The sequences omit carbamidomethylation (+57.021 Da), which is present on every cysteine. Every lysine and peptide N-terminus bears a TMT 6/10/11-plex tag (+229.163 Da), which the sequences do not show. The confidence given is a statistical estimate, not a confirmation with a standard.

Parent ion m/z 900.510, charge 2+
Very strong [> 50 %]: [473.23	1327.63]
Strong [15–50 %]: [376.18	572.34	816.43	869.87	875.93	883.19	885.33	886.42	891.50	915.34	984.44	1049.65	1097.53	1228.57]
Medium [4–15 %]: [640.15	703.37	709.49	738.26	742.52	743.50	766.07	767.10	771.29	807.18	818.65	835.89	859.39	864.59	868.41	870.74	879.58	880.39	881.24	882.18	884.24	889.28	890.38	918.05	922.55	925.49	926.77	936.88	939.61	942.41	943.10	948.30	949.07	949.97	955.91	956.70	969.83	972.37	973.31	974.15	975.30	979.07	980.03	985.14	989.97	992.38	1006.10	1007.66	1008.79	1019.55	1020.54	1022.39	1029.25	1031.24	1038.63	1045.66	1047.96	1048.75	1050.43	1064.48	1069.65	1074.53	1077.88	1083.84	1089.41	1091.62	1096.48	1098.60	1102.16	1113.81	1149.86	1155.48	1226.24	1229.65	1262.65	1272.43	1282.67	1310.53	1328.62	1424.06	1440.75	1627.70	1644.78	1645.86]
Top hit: TYNYNVLMVPK (confidence 99%)
Elemental formula: C78[13C]8H136N16[15N]2O21S
Theoretical neutral mass: 1799.0057 Da
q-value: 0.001
Protein match: Band 3 anion transport protein (SLC4A1, P02730)
Precursor neutral mass: 1799.005 Da
Residues the ladder does not order: T1-Y4
What each peak is: 376.18 -> y1+, 473.23 -> y2+, 572.34 -> y3+, 703.37 -> y4+, 771.29 -> b4+, 816.43 -> y5+, 868.41 -> b5-NH3+, 885.33 -> b5+, 891.50 -> parent-H2O++, 984.44 -> b6+, 1097.53 -> b7+, 1098.60 -> b7+ isotope, 1228.57 -> b8+, 1229.65 -> b8+ isotope, 1310.53 -> b9-NH3+, 1327.63 -> b9+, 1328.62 -> b9+ isotope

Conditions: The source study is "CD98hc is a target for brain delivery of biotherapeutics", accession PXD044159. The sample originates from Homo sapiens. Protein digestion was performed with trypsin. MS instrument: Orbitrap Fusion | fragmentation: CID. Fragments were measured at unit resolution, so match them within 0.5 m/z.